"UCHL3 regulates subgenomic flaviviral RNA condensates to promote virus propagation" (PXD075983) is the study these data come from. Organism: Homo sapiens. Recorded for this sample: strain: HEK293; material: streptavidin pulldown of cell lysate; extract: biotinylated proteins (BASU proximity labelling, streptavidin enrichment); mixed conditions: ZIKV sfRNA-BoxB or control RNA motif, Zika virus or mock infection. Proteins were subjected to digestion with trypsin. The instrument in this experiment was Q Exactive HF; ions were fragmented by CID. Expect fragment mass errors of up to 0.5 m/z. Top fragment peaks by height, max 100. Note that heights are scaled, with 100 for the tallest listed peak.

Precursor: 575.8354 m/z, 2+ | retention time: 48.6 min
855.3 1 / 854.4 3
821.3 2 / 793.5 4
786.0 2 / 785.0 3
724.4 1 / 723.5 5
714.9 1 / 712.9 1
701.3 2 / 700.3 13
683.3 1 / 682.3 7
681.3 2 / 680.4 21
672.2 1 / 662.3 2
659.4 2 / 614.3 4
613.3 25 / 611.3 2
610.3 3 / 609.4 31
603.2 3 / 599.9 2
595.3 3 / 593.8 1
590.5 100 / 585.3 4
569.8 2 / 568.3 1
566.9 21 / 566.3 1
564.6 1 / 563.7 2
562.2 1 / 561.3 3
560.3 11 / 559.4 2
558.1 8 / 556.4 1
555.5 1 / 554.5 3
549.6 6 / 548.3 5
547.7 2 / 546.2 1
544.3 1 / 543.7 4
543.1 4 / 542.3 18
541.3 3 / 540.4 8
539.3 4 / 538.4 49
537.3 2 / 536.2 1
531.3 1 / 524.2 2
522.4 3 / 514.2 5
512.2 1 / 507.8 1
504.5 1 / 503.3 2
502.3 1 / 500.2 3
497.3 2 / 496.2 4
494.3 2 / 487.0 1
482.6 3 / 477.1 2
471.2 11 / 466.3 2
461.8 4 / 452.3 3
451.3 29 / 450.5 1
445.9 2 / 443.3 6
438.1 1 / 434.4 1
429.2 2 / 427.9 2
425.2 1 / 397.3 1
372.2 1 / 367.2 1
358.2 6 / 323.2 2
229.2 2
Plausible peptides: {"VEEIAASK[+304.2071]": "99%"}
Modifications: a TMTpro tag on K8; Molecular formula: C44[13C]7H88N10[15N]2O17; Monoisotopic mass: 1149.6566 Da; Error: -0.3 ppm; Share of listed intensity explained: 52%; Bond coverage: 6 of 7; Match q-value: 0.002; Protein: Large ribosomal subunit protein eL20 (RPL18A, Q02543); Residues: 129-136; Neutral mass: 1149.656 Da; Residues the ladder does not order: V1-E2
Ion assignments: 538.4: y2 | 609.4: y3 | 451.3: y1 | 613.3: b6 | 566.9: precursor-18^2 | 680.4: y4 | 542.3: b5 | 700.3: b7 | 471.2: b4 | 682.3: b7-18 | 358.2: b3 | 443.3: a4 | 514.2: a5 | 793.5: y5 | 543.1: b5+i | 539.3: y2+i | 585.3: a6 | 614.3: b6+i | 595.3: b6-18 | 610.3: y3+i | 452.3: y1+i | 229.2: b2 | 681.3: y4+i | 524.2: b5-18 | 701.3: b7+i | 683.3: b7-18+i